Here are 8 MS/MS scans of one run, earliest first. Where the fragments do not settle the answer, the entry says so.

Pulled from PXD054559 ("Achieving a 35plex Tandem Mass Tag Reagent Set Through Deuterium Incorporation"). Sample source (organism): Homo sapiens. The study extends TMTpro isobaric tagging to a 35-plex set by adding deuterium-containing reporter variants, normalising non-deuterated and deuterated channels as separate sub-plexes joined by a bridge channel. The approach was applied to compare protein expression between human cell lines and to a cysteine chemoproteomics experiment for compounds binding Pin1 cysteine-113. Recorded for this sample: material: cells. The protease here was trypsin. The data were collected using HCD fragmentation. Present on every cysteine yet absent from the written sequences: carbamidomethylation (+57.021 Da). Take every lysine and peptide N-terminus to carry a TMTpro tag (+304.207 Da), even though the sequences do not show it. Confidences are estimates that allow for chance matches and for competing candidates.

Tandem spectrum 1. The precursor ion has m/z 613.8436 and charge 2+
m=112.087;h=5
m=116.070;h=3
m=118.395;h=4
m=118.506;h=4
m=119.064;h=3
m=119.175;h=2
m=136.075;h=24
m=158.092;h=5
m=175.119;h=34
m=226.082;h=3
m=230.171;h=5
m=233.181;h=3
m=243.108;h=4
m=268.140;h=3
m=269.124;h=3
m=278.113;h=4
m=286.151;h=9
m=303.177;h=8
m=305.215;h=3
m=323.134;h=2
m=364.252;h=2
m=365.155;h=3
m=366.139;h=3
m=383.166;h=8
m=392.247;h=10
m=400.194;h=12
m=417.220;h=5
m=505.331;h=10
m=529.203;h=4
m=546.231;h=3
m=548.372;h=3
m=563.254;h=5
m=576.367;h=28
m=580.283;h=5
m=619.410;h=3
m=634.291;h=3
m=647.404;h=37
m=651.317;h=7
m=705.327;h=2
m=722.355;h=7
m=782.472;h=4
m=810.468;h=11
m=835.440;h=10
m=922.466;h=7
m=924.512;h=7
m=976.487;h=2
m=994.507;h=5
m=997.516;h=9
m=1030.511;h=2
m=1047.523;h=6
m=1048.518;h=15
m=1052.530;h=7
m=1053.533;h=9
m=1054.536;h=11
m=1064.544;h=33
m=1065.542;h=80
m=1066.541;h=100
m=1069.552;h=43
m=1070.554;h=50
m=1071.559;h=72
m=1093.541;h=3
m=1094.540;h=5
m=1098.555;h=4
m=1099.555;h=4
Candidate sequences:
  SLAAYNQR: high, 99%
PTMs: only the fixed ones; Error: -1.1 ppm; Matched intensity: 33%; Cleavages seen: 7 of 7
Peak annotations:
m=112.087;h=5 immonium R-NH3
m=116.070;h=3 ?
m=118.395;h=4 ?
m=118.506;h=4 ?
m=119.064;h=3 ?
m=119.175;h=2 ?
m=136.075;h=24 immonium Y
m=158.092;h=5 y1-NH3
m=175.119;h=34 y1
m=226.082;h=3 ?
m=230.171;h=5 ?
m=233.181;h=3 ?
m=243.108;h=4 ?
m=268.140;h=3 ?
m=269.124;h=3 ?
m=278.113;h=4 ?
m=286.151;h=9 y2-NH3
m=303.177;h=8 y2
m=305.215;h=3 whole tag
m=323.134;h=2 ?
m=364.252;h=2 a1
m=365.155;h=3 ?
m=366.139;h=3 ?
m=383.166;h=8 ?
m=392.247;h=10 b1
m=400.194;h=12 y3-NH3
m=417.220;h=5 y3
m=505.331;h=10 b2
m=529.203;h=4 ?
m=546.231;h=3 ?
m=548.372;h=3 a3
m=563.254;h=5 y4-NH3
m=576.367;h=28 b3
m=580.283;h=5 y4
m=619.410;h=3 a4
m=634.291;h=3 y5-NH3
m=647.404;h=37 b4
m=651.317;h=7 y5
m=705.327;h=2 y6-NH3
m=722.355;h=7 y6
m=782.472;h=4 a5
m=810.468;h=11 b5
m=835.440;h=10 y7
m=922.466;h=7 ?
m=924.512;h=7 b6
m=976.487;h=2 ?
m=994.507;h=5 ?
m=997.516;h=9 ?
m=1030.511;h=2 ?
m=1047.523;h=6 ?
m=1048.518;h=15 ?
m=1052.530;h=7 ?
m=1053.533;h=9 ?
m=1054.536;h=11 ?
m=1064.544;h=33 ?
m=1065.542;h=80 ?
m=1066.541;h=100 ?
m=1069.552;h=43 ?
m=1070.554;h=50 ?
m=1071.559;h=72 ?
m=1093.541;h=3 ?
m=1094.540;h=5 ?
m=1098.555;h=4 ?
m=1099.555;h=4 ?

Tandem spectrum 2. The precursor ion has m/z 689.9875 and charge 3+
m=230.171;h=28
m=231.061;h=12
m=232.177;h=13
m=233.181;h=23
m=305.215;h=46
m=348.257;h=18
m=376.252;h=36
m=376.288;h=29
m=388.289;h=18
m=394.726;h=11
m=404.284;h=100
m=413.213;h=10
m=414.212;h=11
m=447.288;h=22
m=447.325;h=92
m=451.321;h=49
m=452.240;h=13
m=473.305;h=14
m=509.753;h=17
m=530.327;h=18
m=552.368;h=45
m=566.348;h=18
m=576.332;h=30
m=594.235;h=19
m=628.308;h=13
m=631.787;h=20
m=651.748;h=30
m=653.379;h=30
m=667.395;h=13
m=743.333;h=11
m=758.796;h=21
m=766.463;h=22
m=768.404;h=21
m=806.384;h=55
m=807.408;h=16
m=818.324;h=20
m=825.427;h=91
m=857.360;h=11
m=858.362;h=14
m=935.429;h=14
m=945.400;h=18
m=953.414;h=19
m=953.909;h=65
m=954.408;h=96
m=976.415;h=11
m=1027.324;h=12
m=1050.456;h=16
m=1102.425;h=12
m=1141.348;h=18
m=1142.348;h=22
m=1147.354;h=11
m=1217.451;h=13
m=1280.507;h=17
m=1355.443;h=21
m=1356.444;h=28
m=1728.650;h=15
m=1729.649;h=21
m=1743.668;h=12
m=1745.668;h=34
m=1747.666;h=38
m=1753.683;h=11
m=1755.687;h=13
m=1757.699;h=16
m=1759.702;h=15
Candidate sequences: unidentified

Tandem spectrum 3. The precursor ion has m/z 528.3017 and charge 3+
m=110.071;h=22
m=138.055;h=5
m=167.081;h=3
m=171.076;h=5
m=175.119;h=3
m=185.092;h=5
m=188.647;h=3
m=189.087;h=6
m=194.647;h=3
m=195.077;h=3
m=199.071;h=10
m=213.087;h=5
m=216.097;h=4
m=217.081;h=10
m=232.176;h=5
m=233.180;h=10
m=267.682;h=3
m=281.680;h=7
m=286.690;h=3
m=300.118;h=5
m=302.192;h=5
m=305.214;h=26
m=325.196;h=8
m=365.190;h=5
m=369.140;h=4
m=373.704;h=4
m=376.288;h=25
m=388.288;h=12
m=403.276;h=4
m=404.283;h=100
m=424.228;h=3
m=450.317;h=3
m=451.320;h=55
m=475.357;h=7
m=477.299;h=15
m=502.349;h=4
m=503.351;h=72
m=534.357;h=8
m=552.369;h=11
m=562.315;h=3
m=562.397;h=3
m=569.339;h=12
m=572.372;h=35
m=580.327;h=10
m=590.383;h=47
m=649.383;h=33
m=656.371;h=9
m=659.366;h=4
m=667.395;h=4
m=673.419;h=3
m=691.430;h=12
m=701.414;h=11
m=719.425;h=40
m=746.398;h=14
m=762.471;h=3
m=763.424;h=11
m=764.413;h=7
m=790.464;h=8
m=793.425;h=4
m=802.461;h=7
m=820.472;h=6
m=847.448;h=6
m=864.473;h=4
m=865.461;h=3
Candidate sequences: no peptide assigned

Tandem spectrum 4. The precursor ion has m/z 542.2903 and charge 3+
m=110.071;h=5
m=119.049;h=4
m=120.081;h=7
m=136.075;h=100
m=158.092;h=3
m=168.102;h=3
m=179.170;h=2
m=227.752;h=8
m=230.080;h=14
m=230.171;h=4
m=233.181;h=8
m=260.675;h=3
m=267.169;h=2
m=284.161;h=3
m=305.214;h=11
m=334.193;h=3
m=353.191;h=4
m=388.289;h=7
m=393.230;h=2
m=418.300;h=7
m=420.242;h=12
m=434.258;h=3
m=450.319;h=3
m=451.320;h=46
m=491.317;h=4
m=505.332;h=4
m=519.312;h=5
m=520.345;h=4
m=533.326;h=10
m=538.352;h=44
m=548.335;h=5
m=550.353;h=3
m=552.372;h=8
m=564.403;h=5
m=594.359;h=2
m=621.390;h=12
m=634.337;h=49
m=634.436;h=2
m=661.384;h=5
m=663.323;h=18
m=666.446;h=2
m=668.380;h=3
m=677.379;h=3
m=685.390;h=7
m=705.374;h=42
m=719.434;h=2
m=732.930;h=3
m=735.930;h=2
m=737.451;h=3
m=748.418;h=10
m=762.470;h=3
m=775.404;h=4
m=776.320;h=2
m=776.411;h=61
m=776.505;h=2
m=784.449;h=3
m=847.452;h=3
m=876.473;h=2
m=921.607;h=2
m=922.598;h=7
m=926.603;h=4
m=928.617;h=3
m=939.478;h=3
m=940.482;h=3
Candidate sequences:
  DVDAAYM[Oxidation]SK at M+1: high, 99%
PTMs: oxidation on M7; Matched intensity: 68%; Cleavages seen: 8 of 8
Peak annotations:
m=110.071;h=5 ?
m=119.049;h=4 ?
m=120.081;h=7 ?
m=136.075;h=100 immonium Y
m=158.092;h=3 ?
m=168.102;h=3 ?
m=179.170;h=2 ?
m=227.752;h=8 ?
m=230.080;h=14 ?
m=230.171;h=4 ?
m=233.181;h=8 ?
m=260.675;h=3 y2-H2O++
m=267.169;h=2 ?
m=284.161;h=3 ?
m=305.214;h=11 whole tag
m=334.193;h=3 y3-H2O++
m=353.191;h=4 ?
m=388.289;h=7 ?
m=393.230;h=2 ?
m=418.300;h=7 ?
m=420.242;h=12 b1
m=434.258;h=3 ?
m=450.319;h=3 ?
m=451.320;h=46 y1
m=491.317;h=4 a2
m=505.332;h=4 ?
m=519.312;h=5 b2
m=520.345;h=4 y2-H2O
m=533.326;h=10 ?
m=538.352;h=44 y2
m=548.335;h=5 ?
m=550.353;h=3 ?
m=552.372;h=8 ?
m=564.403;h=5 ?
m=594.359;h=2 ?
m=621.390;h=12 y3-CH4SO
m=634.337;h=49 b3
m=634.436;h=2 ?
m=661.384;h=5 ?
m=663.323;h=18 ?
m=666.446;h=2 ?
m=668.380;h=3 ?
m=677.379;h=3 a4
m=685.390;h=7 y3
m=705.374;h=42 b4
m=719.434;h=2 ?
m=732.930;h=3 ?
m=735.930;h=2 ?
m=737.451;h=3 ?
m=748.418;h=10 a5
m=762.470;h=3 ?
m=775.404;h=4 ?
m=776.320;h=2 ?
m=776.411;h=61 b5
m=776.505;h=2 ?
m=784.449;h=3 y4-CH4SO
m=847.452;h=3 ?
m=876.473;h=2 ?
m=921.607;h=2 ?
m=922.598;h=7 ?
m=926.603;h=4 ?
m=928.617;h=3 ?
m=939.478;h=3 b6
m=940.482;h=3 b6 M+1

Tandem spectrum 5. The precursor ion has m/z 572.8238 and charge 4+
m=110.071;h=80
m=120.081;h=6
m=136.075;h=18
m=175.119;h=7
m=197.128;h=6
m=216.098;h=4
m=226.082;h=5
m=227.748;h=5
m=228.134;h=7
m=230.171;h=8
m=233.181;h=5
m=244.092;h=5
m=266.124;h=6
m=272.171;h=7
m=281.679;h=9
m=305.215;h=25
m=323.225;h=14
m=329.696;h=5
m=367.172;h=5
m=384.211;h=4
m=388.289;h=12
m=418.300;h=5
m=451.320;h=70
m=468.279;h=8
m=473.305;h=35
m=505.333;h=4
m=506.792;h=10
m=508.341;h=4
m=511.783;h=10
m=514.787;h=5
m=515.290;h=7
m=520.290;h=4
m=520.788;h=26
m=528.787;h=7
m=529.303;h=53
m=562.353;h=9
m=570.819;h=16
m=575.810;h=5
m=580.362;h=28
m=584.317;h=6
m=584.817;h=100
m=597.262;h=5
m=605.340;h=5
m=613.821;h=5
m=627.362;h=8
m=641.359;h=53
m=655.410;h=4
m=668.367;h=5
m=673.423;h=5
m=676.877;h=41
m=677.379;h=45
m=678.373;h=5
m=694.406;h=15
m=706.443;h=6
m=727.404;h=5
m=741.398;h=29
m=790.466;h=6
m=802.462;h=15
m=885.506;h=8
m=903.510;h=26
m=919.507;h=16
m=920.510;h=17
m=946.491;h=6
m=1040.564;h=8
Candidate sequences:
  PAVTETHQLAELNEK: high, 99%
PTMs: only the fixed ones; Error: -0.4 ppm; Matched intensity: 73%; Cleavages seen: 12 of 14
Peak annotations:
m=110.071;h=80 immonium H
m=120.081;h=6 ?
m=136.075;h=18 ?
m=175.119;h=7 ?
m=197.128;h=6 ?
m=216.098;h=4 internal NE-CO
m=226.082;h=5 internal NE-H2O
m=227.748;h=5 ?
m=228.134;h=7 internal LN
m=230.171;h=8 ?
m=233.181;h=5 ?
m=244.092;h=5 internal NE
m=266.124;h=6 internal HQ
m=272.171;h=7 ?
m=281.679;h=9 y2-H2O++
m=305.215;h=25 whole tag
m=323.225;h=14 ?
m=329.696;h=5 ?
m=367.172;h=5 internal THQ
m=384.211;h=4 ?
m=388.289;h=12 ?
m=418.300;h=5 ?
m=451.320;h=70 y1
m=468.279;h=8 ?
m=473.305;h=35 b2
m=505.333;h=4 ?
m=506.792;h=10 ?
m=508.341;h=4 ?
m=511.783;h=10 b7-H2O++
m=514.787;h=5 ?
m=515.290;h=7 ?
m=520.290;h=4 ?
m=520.788;h=26 b7++
m=528.787;h=7 ?
m=529.303;h=53 ?
m=562.353;h=9 y2-H2O
m=570.819;h=16 ?
m=575.810;h=5 b8-H2O++
m=580.362;h=28 y2
m=584.317;h=6 ?
m=584.817;h=100 b8++
m=597.262;h=5 ?
m=605.340;h=5 ?
m=613.821;h=5 ?
m=627.362;h=8 ?
m=641.359;h=53 b9++
m=655.410;h=4 b4-H2O
m=668.367;h=5 b10-NH3++
m=673.423;h=5 b4
m=676.877;h=41 b10++
m=677.379;h=45 y3-NH3
m=678.373;h=5 ?
m=694.406;h=15 y3
m=706.443;h=6 ?
m=727.404;h=5 ?
m=741.398;h=29 b11++
m=790.466;h=6 y4-NH3
m=802.462;h=15 b5
m=885.506;h=8 b6-H2O
m=903.510;h=26 b6
m=919.507;h=16 y5-NH3
m=920.510;h=17 y5-NH3 M+1
m=946.491;h=6 ?
m=1040.564;h=8 b7

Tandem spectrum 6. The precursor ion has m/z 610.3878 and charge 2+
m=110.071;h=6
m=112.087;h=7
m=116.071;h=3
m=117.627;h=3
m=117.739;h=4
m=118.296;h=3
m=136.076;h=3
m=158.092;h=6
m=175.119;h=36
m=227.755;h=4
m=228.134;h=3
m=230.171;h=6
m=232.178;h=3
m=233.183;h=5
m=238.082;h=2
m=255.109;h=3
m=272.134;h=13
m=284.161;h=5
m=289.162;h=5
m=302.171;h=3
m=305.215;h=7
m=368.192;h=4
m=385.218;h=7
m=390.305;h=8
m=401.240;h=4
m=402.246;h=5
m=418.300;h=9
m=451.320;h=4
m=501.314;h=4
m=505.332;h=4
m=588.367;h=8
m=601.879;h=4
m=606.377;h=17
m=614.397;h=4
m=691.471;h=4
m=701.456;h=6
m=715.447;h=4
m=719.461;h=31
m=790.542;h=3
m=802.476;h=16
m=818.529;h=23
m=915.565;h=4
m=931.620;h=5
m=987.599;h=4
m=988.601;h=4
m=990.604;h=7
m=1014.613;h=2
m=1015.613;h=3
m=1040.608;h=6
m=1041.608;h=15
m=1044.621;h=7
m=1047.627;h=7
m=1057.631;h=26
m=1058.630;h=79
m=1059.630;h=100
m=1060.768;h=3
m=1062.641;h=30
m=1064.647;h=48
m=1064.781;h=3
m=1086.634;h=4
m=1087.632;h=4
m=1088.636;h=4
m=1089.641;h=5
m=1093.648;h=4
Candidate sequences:
  LSTLVLNR: high, 99%
PTMs: only the fixed ones; Error: -0.8 ppm; Matched intensity: 36%; Cleavages seen: 7 of 7
Peak annotations:
m=110.071;h=6 ?
m=112.087;h=7 immonium R-NH3
m=116.071;h=3 ?
m=117.627;h=3 ?
m=117.739;h=4 ?
m=118.296;h=3 ?
m=136.076;h=3 ?
m=158.092;h=6 y1-NH3
m=175.119;h=36 y1
m=227.755;h=4 ?
m=228.134;h=3 ?
m=230.171;h=6 ?
m=232.178;h=3 ?
m=233.183;h=5 ?
m=238.082;h=2 ?
m=255.109;h=3 ?
m=272.134;h=13 y2-NH3
m=284.161;h=5 internal STL-H2O
m=289.162;h=5 y2
m=302.171;h=3 internal STL
m=305.215;h=7 whole tag
m=368.192;h=4 ?
m=385.218;h=7 y3-NH3
m=390.305;h=8 a1
m=401.240;h=4 internal STLV
m=402.246;h=5 y3
m=418.300;h=9 b1
m=451.320;h=4 ?
m=501.314;h=4 y4
m=505.332;h=4 b2
m=588.367;h=8 b3-H2O
m=601.879;h=4 prec-NH3++
m=606.377;h=17 b3
m=614.397;h=4 y5
m=691.471;h=4 a4
m=701.456;h=6 b4-H2O
m=715.447;h=4 y6
m=719.461;h=31 b4
m=790.542;h=3 ?
m=802.476;h=16 y7
m=818.529;h=23 b5
m=915.565;h=4 ?
m=931.620;h=5 b6
m=987.599;h=4 ?
m=988.601;h=4 ?
m=990.604;h=7 ?
m=1014.613;h=2 ?
m=1015.613;h=3 ?
m=1040.608;h=6 ?
m=1041.608;h=15 ?
m=1044.621;h=7 ?
m=1047.627;h=7 ?
m=1057.631;h=26 ?
m=1058.630;h=79 ?
m=1059.630;h=100 ?
m=1060.768;h=3 ?
m=1062.641;h=30 ?
m=1064.647;h=48 ?
m=1064.781;h=3 ?
m=1086.634;h=4 ?
m=1087.632;h=4 ?
m=1088.636;h=4 ?
m=1089.641;h=5 ?
m=1093.648;h=4 ?

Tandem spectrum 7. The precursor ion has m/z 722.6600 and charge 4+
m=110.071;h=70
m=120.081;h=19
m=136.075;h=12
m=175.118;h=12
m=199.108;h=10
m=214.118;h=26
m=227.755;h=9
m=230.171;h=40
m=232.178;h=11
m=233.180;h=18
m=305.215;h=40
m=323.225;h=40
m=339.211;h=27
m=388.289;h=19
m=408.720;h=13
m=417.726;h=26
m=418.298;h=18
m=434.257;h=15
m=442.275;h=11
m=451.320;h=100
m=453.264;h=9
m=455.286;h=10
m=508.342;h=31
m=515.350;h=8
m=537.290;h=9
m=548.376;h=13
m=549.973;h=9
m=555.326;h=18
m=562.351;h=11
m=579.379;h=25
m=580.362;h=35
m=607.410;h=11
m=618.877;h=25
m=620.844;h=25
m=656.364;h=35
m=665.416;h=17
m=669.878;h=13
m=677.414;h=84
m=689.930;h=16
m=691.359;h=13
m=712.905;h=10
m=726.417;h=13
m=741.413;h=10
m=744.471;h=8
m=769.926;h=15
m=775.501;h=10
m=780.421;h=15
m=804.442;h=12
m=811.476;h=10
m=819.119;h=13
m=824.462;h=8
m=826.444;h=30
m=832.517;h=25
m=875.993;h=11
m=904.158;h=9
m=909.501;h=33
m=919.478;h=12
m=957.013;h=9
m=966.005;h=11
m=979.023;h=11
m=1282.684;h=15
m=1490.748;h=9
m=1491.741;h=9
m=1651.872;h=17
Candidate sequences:
  EAGELKPEEEITVGPVQK plus a sodium ion in place of a proton (+21.982 Da), site not determined: fairly high, 90%
Peak annotations:
m=110.071;h=70 ?
m=120.081;h=19 ?
m=136.075;h=12 ?
m=175.118;h=12 ?
m=199.108;h=10 ?
m=214.118;h=26 ?
m=227.755;h=9 ?
m=230.171;h=40 ?
m=232.178;h=11 ?
m=233.180;h=18 ?
m=305.215;h=40 whole tag
m=323.225;h=40 ?
m=339.211;h=27 ?
m=388.289;h=19 ?
m=408.720;h=13 ?
m=417.726;h=26 ?
m=418.298;h=18 ?
m=434.257;h=15 b1
m=442.275;h=11 ?
m=451.320;h=100 y1
m=453.264;h=9 ?
m=455.286;h=10 ?
m=508.342;h=31 ?
m=515.350;h=8 ?
m=537.290;h=9 ?
m=548.376;h=13 ?
m=549.973;h=9 ?
m=555.326;h=18 ?
m=562.351;h=11 y2-NH3
m=579.379;h=25 y2
m=580.362;h=35 ?
m=607.410;h=11 ?
m=618.877;h=25 b6++
m=620.844;h=25 ?
m=656.364;h=35 ?
m=665.416;h=17 ?
m=669.878;h=13 ?
m=677.414;h=84 ?
m=689.930;h=16 ?
m=691.359;h=13 b4
m=712.905;h=10 ?
m=726.417;h=13 ?
m=741.413;h=10 ?
m=744.471;h=8 ?
m=769.926;h=15 ?
m=775.501;h=10 y4
m=780.421;h=15 ?
m=804.442;h=12 b5
m=811.476;h=10 ?
m=819.119;h=13 ?
m=824.462;h=8 ?
m=826.444;h=30 y12++
m=832.517;h=25 y5
m=875.993;h=11 ?
m=904.158;h=9 ?
m=909.501;h=33 ?
m=919.478;h=12 ?
m=957.013;h=9 ?
m=966.005;h=11 ?
m=979.023;h=11 b12++
m=1282.684;h=15 ?
m=1490.748;h=9 ?
m=1491.741;h=9 ?
m=1651.872;h=17 y12

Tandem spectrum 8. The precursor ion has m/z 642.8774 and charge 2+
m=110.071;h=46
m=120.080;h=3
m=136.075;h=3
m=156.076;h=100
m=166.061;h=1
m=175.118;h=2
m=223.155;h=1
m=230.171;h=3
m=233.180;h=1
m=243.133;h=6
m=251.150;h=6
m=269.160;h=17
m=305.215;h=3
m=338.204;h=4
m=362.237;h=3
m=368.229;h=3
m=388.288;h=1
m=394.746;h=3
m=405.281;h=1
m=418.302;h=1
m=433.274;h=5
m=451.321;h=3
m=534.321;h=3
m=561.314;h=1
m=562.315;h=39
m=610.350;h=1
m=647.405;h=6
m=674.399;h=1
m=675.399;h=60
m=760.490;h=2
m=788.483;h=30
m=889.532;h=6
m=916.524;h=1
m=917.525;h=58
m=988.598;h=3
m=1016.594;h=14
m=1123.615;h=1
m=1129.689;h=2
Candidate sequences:
  GAEILEVLH: high, 99%
PTMs: only the fixed ones; Error: -0.6 ppm; Matched intensity: 92%; Cleavages seen: 8 of 8
Peak annotations:
m=110.071;h=46 immonium H
m=120.080;h=3 ?
m=136.075;h=3 ?
m=156.076;h=100 y1
m=166.061;h=1 ?
m=175.118;h=2 ?
m=223.155;h=1 ?
m=230.171;h=3 ?
m=233.180;h=1 ?
m=243.133;h=6 internal EI
m=251.150;h=6 y2-H2O
m=269.160;h=17 y2
m=305.215;h=3 whole tag
m=338.204;h=4 ?
m=362.237;h=3 b1
m=368.229;h=3 y3
m=388.288;h=1 ?
m=394.746;h=3 ?
m=405.281;h=1 a2
m=418.302;h=1 ?
m=433.274;h=5 b2
m=451.321;h=3 ?
m=534.321;h=3 a3
m=561.314;h=1 ?
m=562.315;h=39 b3
m=610.350;h=1 y5
m=647.405;h=6 a4
m=674.399;h=1 ?
m=675.399;h=60 b4
m=760.490;h=2 a5
m=788.483;h=30 b5
m=889.532;h=6 a6
m=916.524;h=1 ?
m=917.525;h=58 b6
m=988.598;h=3 a7
m=1016.594;h=14 b7
m=1123.615;h=1 ?
m=1129.689;h=2 ?